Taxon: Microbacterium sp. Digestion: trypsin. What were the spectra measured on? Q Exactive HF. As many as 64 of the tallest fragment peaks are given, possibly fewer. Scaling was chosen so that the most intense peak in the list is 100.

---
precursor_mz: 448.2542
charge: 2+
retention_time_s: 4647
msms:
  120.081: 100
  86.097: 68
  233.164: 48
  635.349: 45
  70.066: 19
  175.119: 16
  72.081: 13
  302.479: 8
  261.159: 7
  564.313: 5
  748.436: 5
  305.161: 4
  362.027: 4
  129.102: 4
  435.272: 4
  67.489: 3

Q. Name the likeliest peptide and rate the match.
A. FLAELFR (confidence 0.99)

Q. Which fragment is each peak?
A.
m/z 86.097: imm L/I
m/z 120.081: imm F
m/z 175.119: y_1
m/z 233.164: a_2
m/z 261.159: b_2
m/z 305.161: y_2-NH3
m/z 435.272: y_3
m/z 564.313: y_4
m/z 635.349: y_5
m/z 748.436: y_6

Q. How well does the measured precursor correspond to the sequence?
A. The calculated m/z is 448.2554, so the error is -2.8 ppm.

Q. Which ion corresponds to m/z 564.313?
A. m/z 564.313 represents y_4, namely the last 4 residues (ELFR), charge 1+.

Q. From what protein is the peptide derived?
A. DNA 3'-5' helicase (F6W70_05615, A0AAD3X5Q3, Microbacterium maritypicum), residues 342 to 348; it is shared, with other genes numbering 3.